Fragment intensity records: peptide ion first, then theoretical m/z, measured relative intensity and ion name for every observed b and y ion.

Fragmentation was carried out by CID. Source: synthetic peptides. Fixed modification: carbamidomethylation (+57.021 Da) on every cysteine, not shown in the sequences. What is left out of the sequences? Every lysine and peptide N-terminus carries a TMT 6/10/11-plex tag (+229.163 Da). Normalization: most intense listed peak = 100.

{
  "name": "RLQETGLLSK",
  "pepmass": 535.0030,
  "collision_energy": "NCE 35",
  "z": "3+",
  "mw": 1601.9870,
  "peaks": [[193.639,3,"b1²⁺"],[288.700,3,"y3²⁺"],[314.211,6,"b3²⁺"],[376.276,24,"y1"],[378.732,17,"b4²⁺"],[386.271,2,"b1"],[429.256,9,"b5²⁺"],[457.766,26,"b6²⁺"],[463.308,100,"y2"],[499.355,2,"b2"],[514.309,57,"b7²⁺"],[570.851,60,"b8²⁺"],[576.392,54,"y3"],[614.367,14,"b9²⁺"],[627.414,2,"b3"],[689.476,8,"y4"],[746.497,13,"y5"],[756.457,3,"b4"],[847.545,11,"y6"],[857.504,2,"b5"],[914.526,8,"b6"],[1027.610,11,"b7"],[1140.694,2,"b8"]]
}

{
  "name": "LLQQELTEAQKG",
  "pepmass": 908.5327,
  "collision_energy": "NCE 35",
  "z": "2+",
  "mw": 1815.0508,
  "peaks": [[343.254,17,"b1"],[433.297,11,"y2"],[456.338,7,"b2"],[552.809,4,"y8²⁺"],[561.356,11,"y3"],[584.397,17,"b3"],[616.838,6,"y9²⁺"],[632.393,19,"y4"],[680.867,7,"y10²⁺"],[712.456,15,"b4"],[737.409,9,"y11²⁺"],[761.435,30,"y5"],[841.498,7,"b5"],[862.483,46,"y6"],[871.017,100,"b11²⁺"],[954.582,13,"b6"],[975.567,17,"y7"],[1055.630,11,"b7"],[1104.610,19,"y8"],[1184.672,17,"b8"],[1232.668,13,"y9"],[1255.710,7,"b9"],[1360.727,11,"y10"],[1383.768,7,"b10"],[1473.811,9,"y11"]]
}

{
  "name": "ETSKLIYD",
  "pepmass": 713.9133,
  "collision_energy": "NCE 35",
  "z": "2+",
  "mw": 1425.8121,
  "peaks": [[359.213,6,"b1"],[452.779,21,"b4²⁺"],[460.260,2,"b2"],[509.321,62,"b5²⁺"],[547.292,2,"b3"],[565.863,100,"b6²⁺"],[647.395,59,"b7²⁺"],[880.534,2,"y5"],[904.550,2,"b4"],[967.566,5,"y6"],[1017.634,2,"b5"],[1068.614,9,"y7"],[1130.719,2,"b6"]]
}

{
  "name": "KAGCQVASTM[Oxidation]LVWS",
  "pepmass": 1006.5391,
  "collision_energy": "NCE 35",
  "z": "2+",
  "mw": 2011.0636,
  "peaks": [[587.428,10,"b1"],[630.860,2,"b8²⁺"],[658.465,2,"b2"],[681.384,12,"b9²⁺"],[715.487,3,"b3"],[754.902,28,"b10²⁺"],[811.444,58,"b11²⁺"],[860.978,100,"b12²⁺"],[954.018,13,"b13²⁺"],[1102.644,7,"b6"],[1173.681,8,"b7"],[1260.714,3,"b8"],[1361.761,2,"b9"]]
}

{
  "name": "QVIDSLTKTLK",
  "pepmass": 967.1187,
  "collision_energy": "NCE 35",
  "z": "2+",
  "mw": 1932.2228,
  "peaks": [[358.229,23,"b1"],[376.276,20,"y1"],[457.297,24,"b2"],[489.360,10,"y2"],[524.860,3,"y5²⁺"],[570.381,16,"b3"],[581.402,2,"y6²⁺"],[590.407,19,"y3"],[624.918,76,"y7²⁺"],[672.419,5,"b8²⁺"],[682.432,6,"y8²⁺"],[685.408,93,"b4"],[722.942,11,"b9²⁺"],[738.974,6,"y9²⁺"],[772.440,13,"b5"],[779.484,13,"b10²⁺"],[788.508,11,"y10²⁺"],[885.524,12,"b6"],[947.665,16,"y4"],[986.572,6,"b7"],[1048.713,23,"y5"],[1161.797,9,"y6"],[1248.829,100,"y7"],[1343.830,11,"b8"],[1363.856,28,"y8"],[1444.878,8,"b9"],[1476.940,24,"y9"],[1557.962,13,"b10"],[1576.009,20,"y10"]]
}

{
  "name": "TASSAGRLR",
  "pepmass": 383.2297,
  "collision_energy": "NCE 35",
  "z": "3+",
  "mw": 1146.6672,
  "peaks": [[175.119,71,"y1"],[251.166,12,"y4²⁺"],[286.685,29,"y5²⁺"],[288.203,41,"y2"],[330.201,18,"y6²⁺"],[331.218,35,"b1"],[373.717,94,"y7²⁺"],[402.255,53,"b2"],[409.236,29,"y8²⁺"],[430.743,100,"b7²⁺"],[444.304,6,"y3"],[487.285,82,"b8²⁺"],[489.287,94,"b3"],[501.326,18,"y4"],[572.363,6,"y5"],[576.319,41,"b4"],[647.356,6,"b5"]]
}

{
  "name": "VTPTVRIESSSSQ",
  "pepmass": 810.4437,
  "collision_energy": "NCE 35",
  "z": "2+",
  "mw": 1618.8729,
  "peaks": [[234.108,1,"y2"],[329.239,54,"b1"],[408.173,3,"y4"],[430.286,46,"b2"],[442.282,18,"b6²⁺"],[447.220,1,"y8²⁺"],[495.205,4,"y5"],[498.824,6,"b7²⁺"],[527.339,3,"b3"],[547.278,1,"y10²⁺"],[563.345,78,"b8²⁺"],[595.804,3,"y11²⁺"],[606.861,12,"b9²⁺"],[624.247,6,"y6"],[628.387,17,"b4"],[646.328,6,"y12²⁺"],[650.377,17,"b10²⁺"],[693.893,21,"b11²⁺"],[727.455,22,"b5"],[737.331,73,"y7"],[883.556,8,"b6"],[893.432,10,"y8"],[992.501,8,"y9"],[996.640,4,"b7"],[1093.548,6,"y10"],[1125.683,10,"b8"],[1190.601,100,"y11"],[1212.715,4,"b9"],[1291.649,85,"y12"],[1299.747,4,"b10"],[1386.779,3,"b11"],[1473.811,6,"b12"]]
}

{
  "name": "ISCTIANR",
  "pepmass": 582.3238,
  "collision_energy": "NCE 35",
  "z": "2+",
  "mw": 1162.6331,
  "peaks": [[175.119,11,"y1"],[237.145,1,"y4²⁺"],[289.162,4,"y2"],[343.254,45,"b1"],[360.199,6,"y3"],[411.200,17,"y7²⁺"],[430.286,13,"b2"],[473.283,13,"y4"],[590.317,7,"b3"],[691.365,37,"b4"],[734.361,15,"y6"],[804.449,59,"b5"],[821.393,100,"y7"],[875.486,40,"b6"],[989.529,41,"b7"]]
}